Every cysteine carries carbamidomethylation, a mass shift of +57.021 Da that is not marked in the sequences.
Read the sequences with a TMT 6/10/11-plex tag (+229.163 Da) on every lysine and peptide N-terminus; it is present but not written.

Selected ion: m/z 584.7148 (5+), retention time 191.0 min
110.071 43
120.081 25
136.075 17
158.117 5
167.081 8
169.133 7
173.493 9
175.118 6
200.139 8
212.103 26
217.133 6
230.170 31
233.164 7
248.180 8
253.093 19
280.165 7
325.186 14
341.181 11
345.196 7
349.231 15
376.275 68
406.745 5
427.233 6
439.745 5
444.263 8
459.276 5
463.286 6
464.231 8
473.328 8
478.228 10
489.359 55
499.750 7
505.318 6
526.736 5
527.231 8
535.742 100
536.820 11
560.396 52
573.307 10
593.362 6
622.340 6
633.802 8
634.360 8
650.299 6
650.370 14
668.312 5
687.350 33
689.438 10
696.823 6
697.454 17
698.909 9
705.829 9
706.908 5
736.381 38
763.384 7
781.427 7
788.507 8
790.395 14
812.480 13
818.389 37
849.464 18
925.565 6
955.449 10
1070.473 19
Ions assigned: 376.275 y1, 489.359 y2, 560.396 y3, 697.454 y4, 349.231 y4^2+, 812.480 y5, 406.745 y5^2+, 925.565 y6, 463.286 y6^2+, 536.820 y7^2+, 593.362 y8^2+, 698.909 y10^2+, 345.196 b1, 444.263 b2, 573.307 b3, 687.350 b4, 818.389 b5, 955.449 b6, 478.228 b6^2+, 1070.473 b7, 535.742 b7^2+, 633.802 b9^2+, 705.829 b11^2+, 526.736 b7-18^2+, 527.231 b7-17^2+, 668.312 b10-18^2+, 696.823 b11-18^2+, 790.395 a5, 212.103 internal PN, 253.093 internal HD, 325.186 internal LPN, 341.181 internal PVSG, 110.071 imm. H, 120.081 imm. F, 230.170 tag ion
Sequence: DVENMHDPVSGLPNLFLDHALK (0.99)
Mods: only the fixed ones | Calculated monoisotopic mass: 2918.5366 Da | Error: +0.3 ppm | Share of listed intensity explained: 74% | Bond coverage: 18 of 21 | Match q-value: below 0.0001 | Order not shown by the fragments: P8-V9, S10-G11, P13-N14

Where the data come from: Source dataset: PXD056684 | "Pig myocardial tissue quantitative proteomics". The specimen is from Sus scrofa domesticus. Recorded for this sample: strain: Large White; material: myocardial tissue. Digestion: trypsin. The instrument was Orbitrap Fusion, and the fragmentation method was HCD.